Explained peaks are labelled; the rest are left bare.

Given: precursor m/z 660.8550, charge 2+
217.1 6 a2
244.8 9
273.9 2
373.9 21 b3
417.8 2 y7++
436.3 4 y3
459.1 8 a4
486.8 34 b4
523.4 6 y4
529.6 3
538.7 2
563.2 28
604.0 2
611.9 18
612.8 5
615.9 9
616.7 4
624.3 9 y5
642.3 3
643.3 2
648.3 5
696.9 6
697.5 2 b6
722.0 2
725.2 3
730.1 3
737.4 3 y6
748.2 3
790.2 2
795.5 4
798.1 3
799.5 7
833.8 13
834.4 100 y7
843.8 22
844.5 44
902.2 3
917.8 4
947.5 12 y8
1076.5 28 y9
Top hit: IMELPITSNFR (99%)
PTMs: none; Elemental formula: C59H97N15O17S; Theoretical neutral mass: 1319.6908 Da; Error: +3.5 ppm; Matched intensity: 53%; Cleavages seen: 7 of 10; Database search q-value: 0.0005; Organism: Trichococcus patagoniensis; Residues whose order the peaks leave open: I1-M2, N9-R11

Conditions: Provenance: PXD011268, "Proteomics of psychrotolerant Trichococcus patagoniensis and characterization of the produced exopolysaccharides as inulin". Sample source (organism): Trichococcus patagoniensis. Experimental condition: strain: DSM 18806T; material: cells; treatment: growth at 30 °C; extract: French press lysate, in-gel tryptic digest; fraction: gel slice a. The digest was prepared with trypsin. Note that the data were acquired on LTQ Orbitrap with CID fragmentation. Fragment m/z values are accurate only to about 0.5.